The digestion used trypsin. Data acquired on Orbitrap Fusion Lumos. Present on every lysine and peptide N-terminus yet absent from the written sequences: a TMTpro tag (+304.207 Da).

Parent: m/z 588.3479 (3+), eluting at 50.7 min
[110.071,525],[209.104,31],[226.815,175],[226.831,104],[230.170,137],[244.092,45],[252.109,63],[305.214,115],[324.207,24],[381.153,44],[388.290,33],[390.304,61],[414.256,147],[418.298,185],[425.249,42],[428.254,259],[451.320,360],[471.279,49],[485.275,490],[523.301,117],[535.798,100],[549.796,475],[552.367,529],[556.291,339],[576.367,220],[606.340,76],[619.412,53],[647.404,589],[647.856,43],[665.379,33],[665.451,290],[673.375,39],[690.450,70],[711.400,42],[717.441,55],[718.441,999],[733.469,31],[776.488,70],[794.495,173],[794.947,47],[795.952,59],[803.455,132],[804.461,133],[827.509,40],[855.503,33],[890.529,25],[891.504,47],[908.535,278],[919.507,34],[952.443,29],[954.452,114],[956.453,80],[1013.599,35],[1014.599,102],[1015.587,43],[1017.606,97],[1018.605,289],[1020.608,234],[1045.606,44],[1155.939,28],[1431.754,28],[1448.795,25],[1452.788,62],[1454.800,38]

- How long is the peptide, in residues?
  Residues: 11.

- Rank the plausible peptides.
  1) ISAAAHNELTK (0.99)

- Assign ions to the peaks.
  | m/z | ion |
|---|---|
| 110.071 | imm(H) |
| 209.104 | int(AH) |
| 244.092 | int(NE) |
| 252.109 | int(HN) |
| 305.214 | cleaved tag |
| 381.153 | int(HNE) |
| 390.304 | a1 |
| 418.298 | b1 |
| 428.254 | b6++ |
| 451.320 | y1 |
| 485.275 | b7++ |
| 523.301 | y6++ |
| 549.796 | b8++ |
| 552.367 | y2 |
| 576.367 | b3 |
| 606.340 | b9++ |
| 619.412 | a4 |
| 647.404 | b4 |
| 647.856 | b10-H2O++ |
| 665.451 | y3 |
| 673.375 | y10++ |
| 690.450 | a5 |
| 718.441 | b5 |
| 776.488 | y4-H2O |
| 794.495 | y4 |
| 827.509 | a6 |
| 855.503 | b6 |
| 890.529 | y5-H2O |
| 891.504 | y5-NH3 |
| 908.535 | y5 |

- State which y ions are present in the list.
  y1, y2, y3, y4, y5, y6 and y10.

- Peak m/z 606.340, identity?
  m/z 606.340 is due to b9++, that is, the first 9 residues (ISAAAHNEL), charge 2+.

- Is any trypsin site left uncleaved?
  None present.

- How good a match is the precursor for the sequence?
  The deviation from the calculated m/z of 588.3484 is -0.9 ppm.